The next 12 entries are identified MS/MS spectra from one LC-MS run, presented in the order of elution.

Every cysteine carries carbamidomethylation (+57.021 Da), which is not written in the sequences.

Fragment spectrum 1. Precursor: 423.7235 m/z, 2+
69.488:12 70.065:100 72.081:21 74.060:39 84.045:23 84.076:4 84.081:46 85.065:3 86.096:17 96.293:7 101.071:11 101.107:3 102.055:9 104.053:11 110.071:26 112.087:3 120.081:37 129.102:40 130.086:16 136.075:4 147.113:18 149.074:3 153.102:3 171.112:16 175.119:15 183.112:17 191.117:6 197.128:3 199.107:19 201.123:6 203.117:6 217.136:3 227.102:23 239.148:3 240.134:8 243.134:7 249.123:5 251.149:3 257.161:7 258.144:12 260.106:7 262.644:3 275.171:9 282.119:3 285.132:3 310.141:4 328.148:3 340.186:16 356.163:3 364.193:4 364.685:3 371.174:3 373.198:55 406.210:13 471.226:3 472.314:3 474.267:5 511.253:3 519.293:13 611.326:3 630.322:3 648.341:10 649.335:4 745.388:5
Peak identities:
147.113  y1
275.171  y2
406.210  y3
519.293  y4
648.341  y5
745.388  y6
373.198  y6++
199.107  b2
328.148  b3
129.102  y1-H2O
130.086  y1-NH3
257.161  y2-H2O
258.144  y2-NH3
630.322  y5-H2O
364.193  y6-H2O++
364.685  y6-NH3++
310.141  b3-H2O
74.060  a1
171.112  a2
227.102  internal PE
243.134  internal EL
260.106  internal MQ
340.186  internal PEL
471.226  internal PELM
70.065  imm(P)
84.045  imm(E-H2O)
84.081  imm(K-NH3)
86.096  imm(L/I)
101.071  imm(Q)
101.107  imm(K)
102.055  imm(E)
104.053  imm(M)
Peptide call: TPELMQK [almost certain]
Formula: C36H63N9O12S
Bonds covered: 6 of 6
Organism: Escherichia coli

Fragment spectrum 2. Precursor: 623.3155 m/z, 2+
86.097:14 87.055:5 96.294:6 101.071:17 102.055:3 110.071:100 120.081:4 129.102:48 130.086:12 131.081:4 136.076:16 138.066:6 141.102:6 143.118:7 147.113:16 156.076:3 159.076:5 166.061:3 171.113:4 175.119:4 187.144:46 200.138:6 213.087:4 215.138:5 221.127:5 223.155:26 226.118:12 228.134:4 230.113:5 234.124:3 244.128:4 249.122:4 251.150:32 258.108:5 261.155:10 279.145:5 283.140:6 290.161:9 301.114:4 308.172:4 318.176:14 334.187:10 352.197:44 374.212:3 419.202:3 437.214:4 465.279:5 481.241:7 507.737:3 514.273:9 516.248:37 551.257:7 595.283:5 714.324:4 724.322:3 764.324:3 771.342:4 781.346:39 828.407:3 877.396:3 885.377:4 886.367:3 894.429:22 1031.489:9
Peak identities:
147.113  y1
261.155  y2
318.176  y3
481.241  y4
595.283  y5
724.322  y6
781.346  y7
894.429  y8
1031.489  y9
516.248  y9++
215.138  b2
352.197  b3
465.279  b4
129.102  y1-H2O
130.086  y1-NH3
244.128  y2-NH3
764.324  y7-NH3
877.396  y8-NH3
507.737  y9-NH3++
334.187  b3-H2O
187.144  a2
143.118  internal LG-CO
171.113  internal LG
223.155  internal IH-CO
251.150  internal IH
301.114  internal GEN
308.172  internal HLG
437.214  internal HLGE
86.097  imm(L/I)
87.055  imm(N)
102.055  imm(E)
110.071  imm(H)
136.076  imm(Y)
Peptide call: TIHLGENYGNK [almost certain]
Formula: C54H84N16O18
Bonds covered: 9 of 10
Organism: Escherichia coli

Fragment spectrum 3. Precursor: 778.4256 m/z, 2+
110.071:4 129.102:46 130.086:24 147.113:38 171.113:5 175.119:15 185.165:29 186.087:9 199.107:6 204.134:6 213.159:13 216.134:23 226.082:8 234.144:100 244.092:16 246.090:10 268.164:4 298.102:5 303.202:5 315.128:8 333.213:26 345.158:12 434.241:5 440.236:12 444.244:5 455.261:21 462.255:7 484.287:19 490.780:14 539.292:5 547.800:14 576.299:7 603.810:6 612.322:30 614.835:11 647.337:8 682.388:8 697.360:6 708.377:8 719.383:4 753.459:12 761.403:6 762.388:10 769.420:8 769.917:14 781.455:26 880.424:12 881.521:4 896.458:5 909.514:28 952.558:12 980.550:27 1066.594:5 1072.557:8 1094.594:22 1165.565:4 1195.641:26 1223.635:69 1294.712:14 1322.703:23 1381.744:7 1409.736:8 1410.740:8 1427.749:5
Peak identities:
147.113  y1
234.144  y2
333.213  y3
462.255  y4
576.299  y5
647.337  y6
1072.557  y10
614.835  y11++
213.159  b2
484.287  b4
682.388  b6
781.455  b7
909.514  b8
455.261  b8++
980.550  b9
490.780  b9++
1094.594  b10
547.800  b10++
1223.635  b11
612.322  b11++
1322.703  b12
1409.736  b13
129.102  y1-H2O
130.086  y1-NH3
216.134  y2-H2O
444.244  y4-H2O
539.292  b10-NH3++
603.810  b11-NH3++
185.165  a2
753.459  a7
881.521  a8
952.558  a9
1066.594  a10
1195.641  a11
1294.712  a12
1381.744  a13
769.420  p-H2O++
769.917  p-NH3++
171.113  internal PT-CO
186.087  internal AN
199.107  internal PT
226.082  internal NE-H2O
244.092  internal NE
315.128  internal ANE
1410.740  b13 isotope
Peptide call: LVDRPTVQANEVSK [almost certain]
Formula: C66H114N20O23
Bonds covered: 11 of 13
Organism: Escherichia coli

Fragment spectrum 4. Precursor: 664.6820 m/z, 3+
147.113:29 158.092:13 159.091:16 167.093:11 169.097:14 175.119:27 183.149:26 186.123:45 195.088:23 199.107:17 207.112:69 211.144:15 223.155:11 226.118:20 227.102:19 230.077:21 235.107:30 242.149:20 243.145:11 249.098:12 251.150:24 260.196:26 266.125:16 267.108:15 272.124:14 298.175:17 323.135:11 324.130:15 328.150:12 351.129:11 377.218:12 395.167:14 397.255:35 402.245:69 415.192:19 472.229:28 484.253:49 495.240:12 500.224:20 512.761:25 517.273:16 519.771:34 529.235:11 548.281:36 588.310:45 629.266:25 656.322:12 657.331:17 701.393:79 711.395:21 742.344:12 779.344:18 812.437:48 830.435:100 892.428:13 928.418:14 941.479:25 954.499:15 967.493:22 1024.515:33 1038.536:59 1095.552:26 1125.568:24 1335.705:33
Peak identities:
147.113  y1
260.196  y2
397.255  y3
711.395  y5
812.437  y6
941.479  y7
1038.536  y8
519.771  y8++
1125.568  y9
1335.705  y11
186.123  b2
415.192  b4
529.235  b5
657.331  b6
954.499  b9
169.097  b2-NH3
517.273  b10-H2O++
298.175  internal PLS
328.150  internal PET
779.344  internal PETWQH
159.091  imm(W)
Peptide call: GKNDNKPLSPETWQHLK [almost certain]
Formula: C88H138N26O27
Bonds covered: 12 of 16
Organism: Escherichia coli

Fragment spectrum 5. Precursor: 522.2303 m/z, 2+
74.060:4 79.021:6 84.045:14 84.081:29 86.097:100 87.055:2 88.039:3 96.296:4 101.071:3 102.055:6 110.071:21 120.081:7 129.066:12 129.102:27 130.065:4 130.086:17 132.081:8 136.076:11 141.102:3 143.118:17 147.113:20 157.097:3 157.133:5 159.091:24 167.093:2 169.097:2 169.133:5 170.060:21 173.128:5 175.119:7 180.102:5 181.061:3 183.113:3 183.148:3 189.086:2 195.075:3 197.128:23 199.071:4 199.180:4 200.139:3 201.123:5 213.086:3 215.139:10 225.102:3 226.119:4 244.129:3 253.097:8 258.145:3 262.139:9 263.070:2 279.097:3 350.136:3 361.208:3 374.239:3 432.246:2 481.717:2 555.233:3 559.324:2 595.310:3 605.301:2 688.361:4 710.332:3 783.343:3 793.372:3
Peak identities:
147.113  y1
262.139  y2
361.208  y3
432.246  y4
595.310  y5
710.332  y6
129.102  y1-H2O
130.086  y1-NH3
244.129  y2-H2O
793.372  y7-CH4SO
84.081  imm(K-NH3)
88.039  imm(D)
136.076  imm(Y)
159.091  imm(W)
Peptide call: WM(+15.99)DYAVDK [almost certain]
Formula: C47H66N10O15S
Bonds covered: 6 of 7
Organism: Escherichia coli

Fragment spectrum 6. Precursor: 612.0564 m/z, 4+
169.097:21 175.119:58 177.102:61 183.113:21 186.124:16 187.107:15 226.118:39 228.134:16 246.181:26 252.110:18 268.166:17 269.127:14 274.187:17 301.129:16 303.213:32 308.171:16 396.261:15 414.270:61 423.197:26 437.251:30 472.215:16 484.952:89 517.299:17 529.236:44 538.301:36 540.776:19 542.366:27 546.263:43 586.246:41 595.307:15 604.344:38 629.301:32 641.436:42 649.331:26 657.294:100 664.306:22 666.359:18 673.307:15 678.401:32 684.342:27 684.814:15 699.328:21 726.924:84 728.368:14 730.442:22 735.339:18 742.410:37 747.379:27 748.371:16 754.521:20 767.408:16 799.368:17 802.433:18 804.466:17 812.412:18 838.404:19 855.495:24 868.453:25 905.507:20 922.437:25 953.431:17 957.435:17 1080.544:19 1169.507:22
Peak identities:
246.181  y2
517.299  y5
595.307  y11++
472.215  b4
529.236  b5
657.294  b6
957.435  b9
269.127  b2-NH3
629.301  a6
Peptide call: REEGGQVSNWLHNHANVGDVVK [highly likely]
Formula: C104H161N35O34
Bonds covered: 7 of 21
Organism: Escherichia coli

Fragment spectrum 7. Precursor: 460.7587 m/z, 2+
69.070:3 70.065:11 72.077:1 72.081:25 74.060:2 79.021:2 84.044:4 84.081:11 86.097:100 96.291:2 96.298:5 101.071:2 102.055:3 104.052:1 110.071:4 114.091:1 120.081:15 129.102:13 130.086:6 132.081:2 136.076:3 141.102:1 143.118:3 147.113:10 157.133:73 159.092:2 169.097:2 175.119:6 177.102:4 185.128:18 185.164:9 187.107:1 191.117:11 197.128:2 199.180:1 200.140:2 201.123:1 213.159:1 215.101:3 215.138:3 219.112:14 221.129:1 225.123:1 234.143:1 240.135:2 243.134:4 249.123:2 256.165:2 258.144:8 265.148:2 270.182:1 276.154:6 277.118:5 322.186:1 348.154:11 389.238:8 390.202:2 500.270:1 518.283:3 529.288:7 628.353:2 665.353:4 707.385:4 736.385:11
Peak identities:
147.113  y1
276.154  y2
389.238  y3
518.283  y4
665.353  y5
736.385  y6
185.128  b2
256.165  b3
129.102  y1-H2O
130.086  y1-NH3
258.144  y2-H2O
500.270  y4-H2O
157.133  a2
191.117  internal AF-CO
215.138  internal EL-CO
219.112  internal AF
225.123  internal EL-H2O
243.134  internal EL
249.123  internal FE-CO
277.118  internal FE
348.154  internal AFE
390.202  internal FEL
84.044  imm(E-H2O)
84.081  imm(K-NH3)
86.097  imm(L/I)
102.055  imm(E)
120.081  imm(F)
Peptide call: AIAFELEK [almost certain]
Formula: C43H69N9O13
Bonds covered: 6 of 7
Organism: Escherichia coli

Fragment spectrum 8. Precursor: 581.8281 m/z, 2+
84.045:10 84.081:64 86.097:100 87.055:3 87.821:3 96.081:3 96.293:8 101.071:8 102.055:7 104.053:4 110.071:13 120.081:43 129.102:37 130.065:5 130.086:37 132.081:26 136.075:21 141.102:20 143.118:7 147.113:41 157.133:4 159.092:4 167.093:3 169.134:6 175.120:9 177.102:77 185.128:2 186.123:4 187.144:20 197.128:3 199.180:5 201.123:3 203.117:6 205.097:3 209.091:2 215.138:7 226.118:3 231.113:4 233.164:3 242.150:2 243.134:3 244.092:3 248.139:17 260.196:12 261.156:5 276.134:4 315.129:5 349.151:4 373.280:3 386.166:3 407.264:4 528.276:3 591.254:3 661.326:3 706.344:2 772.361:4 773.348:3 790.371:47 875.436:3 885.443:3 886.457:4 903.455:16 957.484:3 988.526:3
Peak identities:
147.113  y1
260.196  y2
373.280  y3
528.276  b4
790.371  b6
903.455  b7
129.102  y1-H2O
130.086  y1-NH3
772.361  b6-H2O
773.348  b6-NH3
885.443  b7-H2O
102.055  a1
215.138  internal EL-CO
243.134  internal EL
84.045  imm(E-H2O)
84.081  imm(K-NH3)
86.097  imm(L/I)
120.081  imm(F)
Peptide call: ERELFDLIK [almost certain]
Formula: C53H87N13O16
Bonds covered: 4 of 8
Organism: Escherichia coli

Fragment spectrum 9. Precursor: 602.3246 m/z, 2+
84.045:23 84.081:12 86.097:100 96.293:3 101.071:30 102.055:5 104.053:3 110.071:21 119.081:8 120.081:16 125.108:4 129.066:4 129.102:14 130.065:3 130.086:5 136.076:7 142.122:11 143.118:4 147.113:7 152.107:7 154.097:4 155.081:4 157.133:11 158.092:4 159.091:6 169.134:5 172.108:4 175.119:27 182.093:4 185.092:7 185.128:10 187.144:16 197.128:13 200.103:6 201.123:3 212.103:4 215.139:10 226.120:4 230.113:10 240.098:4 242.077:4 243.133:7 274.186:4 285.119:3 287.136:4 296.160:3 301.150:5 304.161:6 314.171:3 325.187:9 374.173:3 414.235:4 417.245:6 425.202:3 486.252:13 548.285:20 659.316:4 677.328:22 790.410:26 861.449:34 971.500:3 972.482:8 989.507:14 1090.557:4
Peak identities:
175.119  y1
304.161  y2
417.245  y3
548.285  y4
677.328  y5
790.410  y6
861.449  y7
989.507  y8
1090.557  y9
215.139  b2
414.235  b4
158.092  y1-NH3
287.136  y2-NH3
659.316  y5-H2O
971.500  y8-H2O
972.482  y8-NH3
486.252  y8-H2O++
197.128  b2-H2O
325.187  b3-H2O
187.144  a2
157.133  internal AL-CO
172.108  internal QA-CO
185.128  internal AL
200.103  internal QA
212.103  internal TQ-H2O
230.113  internal TQ
243.133  internal LE
296.160  internal ALE-H2O
301.150  internal TQA
314.171  internal ALE
374.173  internal LEM
84.045  imm(E-H2O)
86.097  imm(L/I)
101.071  imm(Q)
102.055  imm(E)
104.053  imm(M)
Peptide call: LTQALEMLER [almost certain]
Formula: C51H90N14O17S
Bonds covered: 9 of 9
Organism: Escherichia coli

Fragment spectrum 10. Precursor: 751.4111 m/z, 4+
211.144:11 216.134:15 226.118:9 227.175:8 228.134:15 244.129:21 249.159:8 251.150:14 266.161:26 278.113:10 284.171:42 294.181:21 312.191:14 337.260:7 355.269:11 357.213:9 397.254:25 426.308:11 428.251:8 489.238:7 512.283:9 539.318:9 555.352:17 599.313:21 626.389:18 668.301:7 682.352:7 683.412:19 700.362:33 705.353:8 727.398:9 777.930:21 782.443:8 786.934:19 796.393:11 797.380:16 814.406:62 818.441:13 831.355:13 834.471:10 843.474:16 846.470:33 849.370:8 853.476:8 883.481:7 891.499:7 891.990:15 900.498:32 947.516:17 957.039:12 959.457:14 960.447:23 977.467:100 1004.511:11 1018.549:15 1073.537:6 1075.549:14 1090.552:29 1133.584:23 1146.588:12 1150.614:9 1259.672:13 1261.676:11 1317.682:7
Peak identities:
284.171  y2
397.254  y3
512.283  y4
599.313  y5
700.362  y6
814.406  y7
977.467  y8
489.238  y8++
1090.552  y9
1317.682  y11
355.269  b3
426.308  b4
555.352  b5
626.389  b6
683.412  b7
846.470  b8
947.516  b9
1018.549  b10
1133.584  b11
1261.676  b12
786.934  b15++
843.474  b16++
900.498  b17++
957.039  b18++
266.161  y2-H2O
682.352  y6-H2O
796.393  y7-H2O
797.380  y7-NH3
959.457  y8-H2O
960.447  y8-NH3
337.260  b3-H2O
727.398  b14-H2O++
777.930  b15-H2O++
834.471  b16-H2O++
891.499  b17-H2O++
891.990  b17-NH3++
211.144  internal PL
216.134  internal DK-CO
227.175  internal LL
228.134  internal IN
244.129  internal DK
251.150  internal LH
278.113  internal YN
294.181  internal PLT-H2O
312.191  internal PLT
539.318  internal PLTIN
Peptide call: KLLAEAGYTADKPLTINLLYNTSDLHK [almost certain]
Formula: C136H220N34O42
Bonds covered: 21 of 26
Organism: Escherichia coli

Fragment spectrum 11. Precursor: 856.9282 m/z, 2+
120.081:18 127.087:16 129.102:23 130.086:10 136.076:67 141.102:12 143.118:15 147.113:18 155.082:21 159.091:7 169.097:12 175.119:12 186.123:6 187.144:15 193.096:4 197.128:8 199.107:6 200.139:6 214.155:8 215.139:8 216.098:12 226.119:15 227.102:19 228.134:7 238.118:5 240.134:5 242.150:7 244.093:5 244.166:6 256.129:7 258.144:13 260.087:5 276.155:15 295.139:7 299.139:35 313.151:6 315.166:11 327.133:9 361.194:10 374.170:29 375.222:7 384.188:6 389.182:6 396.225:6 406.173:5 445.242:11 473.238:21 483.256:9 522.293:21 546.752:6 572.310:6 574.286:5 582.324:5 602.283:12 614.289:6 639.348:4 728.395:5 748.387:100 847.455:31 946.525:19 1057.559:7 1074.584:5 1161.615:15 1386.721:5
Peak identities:
147.113  y1
276.155  y2
375.222  y3
522.293  y4
748.387  y6
847.455  y7
946.525  y8
1074.584  y9
1161.615  y10
1386.721  y13
327.133  b2
129.102  y1-H2O
130.086  y1-NH3
258.144  y2-H2O
1057.559  y9-NH3
572.310  y10-H2O++
299.139  a2
127.087  internal GP-CO
141.102  internal PA-CO
155.082  internal GP
169.097  internal PA
197.128  internal VP
199.107  internal PE-CO
200.139  internal QV-CO
216.098  internal SQ
226.119  internal GPA
227.102  internal PE
228.134  internal QV
238.118  internal PAS-H2O
256.129  internal PAS
313.151  internal GPAS
315.166  internal SQV
374.170  internal PEF
384.188  internal PASQ
389.182  internal YGPA
473.238  internal VPEF
483.256  internal PASQV
582.324  internal PASQVV
602.283  internal PEFVE
120.081  imm(F)
136.076  imm(Y)
Peptide call: YYGPASQVVPEFVEK [almost certain]
Formula: C81H117N17O24
Bonds covered: 10 of 14
Organism: Escherichia coli

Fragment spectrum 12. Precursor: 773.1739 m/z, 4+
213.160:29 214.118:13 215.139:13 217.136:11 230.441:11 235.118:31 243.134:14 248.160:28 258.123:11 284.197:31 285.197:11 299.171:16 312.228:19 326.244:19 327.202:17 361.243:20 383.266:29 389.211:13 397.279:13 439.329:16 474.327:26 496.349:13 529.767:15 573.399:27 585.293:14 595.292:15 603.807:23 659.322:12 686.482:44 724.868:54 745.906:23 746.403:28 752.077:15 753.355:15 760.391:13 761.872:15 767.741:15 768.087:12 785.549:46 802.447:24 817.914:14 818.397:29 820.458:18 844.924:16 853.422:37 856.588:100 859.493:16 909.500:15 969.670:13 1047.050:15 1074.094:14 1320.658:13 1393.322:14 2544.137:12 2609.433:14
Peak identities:
248.160  y2
361.243  y3
474.327  y4
573.399  y5
686.482  y6
785.549  y7
856.588  y8
969.670  y9
235.118  b2
603.807  b10++
724.868  b12++
817.914  b13++
853.422  b14++
529.767  b9-NH3++
595.292  b10-NH3++
844.924  b14-NH3++
213.160  internal VL
215.139  internal LT
243.134  internal IE
258.123  internal WA
284.197  internal IAV
299.171  internal NIA
312.228  internal VLV
326.244  internal LVL
383.266  internal AVLV
397.279  internal IAVL
439.329  internal LVLL
Peptide call: HPLKDLDQQMIEWAVDSNIAVLVLLTK [almost certain]
Formula: C140H229N35O41S
Bonds covered: 13 of 26
Organism: Escherichia coli

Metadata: Species of origin: Escherichia coli. Proteins were proteolysed with trypsin. Tandem mass spectra were obtained on Q Exactive by means of HCD fragmentation.